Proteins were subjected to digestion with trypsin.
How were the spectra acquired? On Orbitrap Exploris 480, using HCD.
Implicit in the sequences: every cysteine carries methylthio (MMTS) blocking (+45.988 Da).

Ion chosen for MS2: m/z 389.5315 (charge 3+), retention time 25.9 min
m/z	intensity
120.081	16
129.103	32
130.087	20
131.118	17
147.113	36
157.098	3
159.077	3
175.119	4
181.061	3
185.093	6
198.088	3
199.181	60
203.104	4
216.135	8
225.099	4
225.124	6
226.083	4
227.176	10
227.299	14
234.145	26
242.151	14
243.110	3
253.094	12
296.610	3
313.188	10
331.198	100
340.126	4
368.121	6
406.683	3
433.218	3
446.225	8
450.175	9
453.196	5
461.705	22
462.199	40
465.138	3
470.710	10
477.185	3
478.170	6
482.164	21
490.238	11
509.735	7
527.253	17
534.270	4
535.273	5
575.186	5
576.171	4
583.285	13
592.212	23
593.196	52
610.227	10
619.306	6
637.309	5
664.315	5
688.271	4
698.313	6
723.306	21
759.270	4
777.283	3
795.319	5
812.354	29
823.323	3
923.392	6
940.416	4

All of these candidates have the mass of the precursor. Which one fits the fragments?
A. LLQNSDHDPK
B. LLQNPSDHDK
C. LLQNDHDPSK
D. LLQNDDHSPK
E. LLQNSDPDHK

Candidate C. b and y ions that find a matching peak: 8 for A, 8 for B, 12 for C, 10 for D and 8 for E.

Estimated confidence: confident
Annotated peaks:
147.113: y1
234.145: y2
331.198: y3
446.225: y4
583.285: y5
698.313: y6
812.354: y7
406.683: y7^2
940.416: y8
470.710: y8^2
527.253: y9^2
227.176: b2
129.103: y1-H2O
130.087: y1-NH3
216.135: y2-H2O
313.188: y3-H2O
157.098: y3-H2O^2
923.392: y8-NH3
461.705: y8-H2O^2
462.199: y8-NH3^2
199.181: a2
185.093: internal-PS
225.099: internal-DH-CO
242.151: internal-LQ
243.110: internal-QN
253.094: internal-DH
368.121: internal-DHD
482.164: internal-NDHD